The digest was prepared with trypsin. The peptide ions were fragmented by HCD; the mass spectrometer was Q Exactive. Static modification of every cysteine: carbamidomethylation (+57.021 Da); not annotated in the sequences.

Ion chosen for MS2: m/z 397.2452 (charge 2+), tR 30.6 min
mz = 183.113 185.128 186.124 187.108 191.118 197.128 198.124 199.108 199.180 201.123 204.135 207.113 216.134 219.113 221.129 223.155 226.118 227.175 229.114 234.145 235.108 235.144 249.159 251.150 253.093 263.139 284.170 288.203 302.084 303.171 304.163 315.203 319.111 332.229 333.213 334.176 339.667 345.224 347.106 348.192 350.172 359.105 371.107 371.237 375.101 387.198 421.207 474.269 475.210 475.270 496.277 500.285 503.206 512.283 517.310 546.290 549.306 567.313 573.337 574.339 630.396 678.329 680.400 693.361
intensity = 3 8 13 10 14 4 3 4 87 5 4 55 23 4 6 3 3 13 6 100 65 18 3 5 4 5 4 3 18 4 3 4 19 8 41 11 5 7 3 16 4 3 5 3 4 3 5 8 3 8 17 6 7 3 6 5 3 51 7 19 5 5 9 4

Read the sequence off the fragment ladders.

Neutral mass 792.476 Da (precursor m/z 397.2452, 2+).

The y series is read from the C-terminus and starts from water plus a proton (19.018):
y2 234.145: +215.127 = perhaps K + S (order unknown)
y3 333.213: +99.068 = V
y4 496.277: +163.064 = Y
y5 567.313: +71.036 = A
y6 680.400: +113.087 = L/I
Remainder from the last y ion to MH+: 113.08 = L/I

That gives LLAYV[215.127 Da]; these steps do not settle the rest. I and L are not distinguished.

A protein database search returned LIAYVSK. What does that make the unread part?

- SK: calculated 215.127, observed 215.127
Peptide mass: 792.475 Da (calculated).

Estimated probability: 99%
Peak assignments: 185.13 [IA internal] | 187.11 [VS internal] | 199.18 [a2+] | 207.11 [AY-CO internal] | 216.13 [y2-H2O+] | 227.18 [b2+] | 234.15 [y2+] | 235.11 [AY internal] | 235.14 [YV-CO internal] | 263.14 [YV internal] | 315.20 [y3-H2O+] | 333.21 [y3+] | 334.18 [AYV internal] | 348.19 [IAY internal] | 350.17 [YVS internal] | 421.21 [AYVS internal] | 496.28 [y4+] | 549.31 [y5-H2O+] | 567.31 [y5+] | 680.40 [y6+]
Likely also present: AFVEVAR, charge 2, m/z 396.22; its peaks: 219.11 [b2+] | 345.22 [y3+] | 474.27 [y4+] | 546.29 [b5+] | 573.34 [y5+]